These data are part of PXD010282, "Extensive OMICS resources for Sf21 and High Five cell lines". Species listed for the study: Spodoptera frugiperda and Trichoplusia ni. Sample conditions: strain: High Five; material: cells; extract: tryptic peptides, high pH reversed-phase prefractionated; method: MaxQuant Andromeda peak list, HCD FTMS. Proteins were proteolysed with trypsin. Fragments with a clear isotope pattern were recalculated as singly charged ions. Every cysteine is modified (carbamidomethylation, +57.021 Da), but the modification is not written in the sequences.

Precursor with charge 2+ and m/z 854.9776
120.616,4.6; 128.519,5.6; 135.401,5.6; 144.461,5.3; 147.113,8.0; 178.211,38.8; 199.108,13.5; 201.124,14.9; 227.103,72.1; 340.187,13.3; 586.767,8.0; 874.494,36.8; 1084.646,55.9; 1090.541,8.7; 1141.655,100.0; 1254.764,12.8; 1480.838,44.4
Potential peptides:
- EVPELGPIGSNAATILK, 0.90
Elemental formula: C76H129N19O25
Calculated monoisotopic mass: 1707.9407 Da
Error: -0.0 ppm
Bond coverage: 6 of 16
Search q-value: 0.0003
Source protein: Uncharacterized protein LOC113503913 isoform X1 (LOC113503913, A0A7E5WM65)
Residues: 2134-2150
Taxon: Trichoplusia ni
Observed mass: 1707.941 Da
Peak labels: 147.113 y1 | 199.108 int PE-CO | 201.124 a2 | 227.103 int PE | 340.187 int PEL | 874.494 y9 | 1084.646 y11 | 1141.655 y12 | 1254.764 y13 | 1480.838 y15